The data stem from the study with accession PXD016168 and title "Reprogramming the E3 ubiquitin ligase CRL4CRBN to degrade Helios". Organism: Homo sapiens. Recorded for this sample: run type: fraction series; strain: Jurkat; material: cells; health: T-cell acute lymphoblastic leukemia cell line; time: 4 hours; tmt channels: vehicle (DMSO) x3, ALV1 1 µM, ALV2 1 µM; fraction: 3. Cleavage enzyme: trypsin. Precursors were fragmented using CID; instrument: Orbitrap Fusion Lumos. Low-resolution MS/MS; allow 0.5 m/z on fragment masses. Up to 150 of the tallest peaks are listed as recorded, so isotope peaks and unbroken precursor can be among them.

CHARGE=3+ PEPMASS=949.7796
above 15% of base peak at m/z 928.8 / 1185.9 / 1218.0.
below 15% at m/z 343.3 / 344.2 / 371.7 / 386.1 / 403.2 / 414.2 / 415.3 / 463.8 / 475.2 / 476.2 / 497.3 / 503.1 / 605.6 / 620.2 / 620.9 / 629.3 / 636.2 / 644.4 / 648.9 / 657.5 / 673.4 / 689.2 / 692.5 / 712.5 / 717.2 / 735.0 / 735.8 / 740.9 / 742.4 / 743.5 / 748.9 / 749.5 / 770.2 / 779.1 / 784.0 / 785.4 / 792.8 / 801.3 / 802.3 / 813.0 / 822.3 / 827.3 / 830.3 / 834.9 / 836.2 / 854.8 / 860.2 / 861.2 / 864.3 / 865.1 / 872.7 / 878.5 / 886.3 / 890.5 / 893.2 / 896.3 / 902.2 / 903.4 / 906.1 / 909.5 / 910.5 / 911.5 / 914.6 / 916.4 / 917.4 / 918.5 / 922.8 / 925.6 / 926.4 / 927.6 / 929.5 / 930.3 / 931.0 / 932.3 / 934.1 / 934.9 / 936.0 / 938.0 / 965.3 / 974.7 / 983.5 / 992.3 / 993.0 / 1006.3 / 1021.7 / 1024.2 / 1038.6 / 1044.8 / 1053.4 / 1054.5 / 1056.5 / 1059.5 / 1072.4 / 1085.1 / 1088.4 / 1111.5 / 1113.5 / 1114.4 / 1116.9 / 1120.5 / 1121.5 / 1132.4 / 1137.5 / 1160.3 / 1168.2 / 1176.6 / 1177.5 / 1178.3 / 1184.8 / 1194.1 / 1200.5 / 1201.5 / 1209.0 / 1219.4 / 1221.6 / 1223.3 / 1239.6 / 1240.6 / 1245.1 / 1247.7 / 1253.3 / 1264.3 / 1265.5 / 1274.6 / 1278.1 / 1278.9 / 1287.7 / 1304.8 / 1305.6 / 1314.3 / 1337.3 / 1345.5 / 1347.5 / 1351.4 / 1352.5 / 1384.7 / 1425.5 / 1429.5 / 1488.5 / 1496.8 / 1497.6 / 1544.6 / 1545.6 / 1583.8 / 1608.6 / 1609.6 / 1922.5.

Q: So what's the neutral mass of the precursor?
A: 2846.317 Da, which is the difference m/z − 1.00728 multiplied by 3.

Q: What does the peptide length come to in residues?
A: It contains 26 residues.

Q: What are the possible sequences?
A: (tmt)-RQPMPSPSEGSLSSGGM(ox)DQGSDAPAR
Probability correct: 0.99

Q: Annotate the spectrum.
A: 414.2 (y4); 415.3 (y4 iso1); 692.5 (b11++); 742.4 (b4); 743.5 (b4 iso1); 792.8 (b13++); 801.3 (y8); 802.3 (y8 iso1); 836.2 (b14++); 893.2 (b16++); 1024.2 (b18++); 1088.4 (b19++); 1177.5 (y12); 1178.3 (y12 iso1); 1218.0 (b22++); 1221.6 (b9-H2O); 1239.6 (b9); 1240.6 (b9 iso1); 1253.3 (b23++)

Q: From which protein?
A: Serine/threonine-protein kinase MRCK alpha (CDC42BPA, Q5VT25), residues 1659 to 1684.

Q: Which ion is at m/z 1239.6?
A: m/z 1239.6, ion b9, the first 9 residues (RQPMPSPSE), charge 1+.

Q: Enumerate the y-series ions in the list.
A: y4, y8 and y12.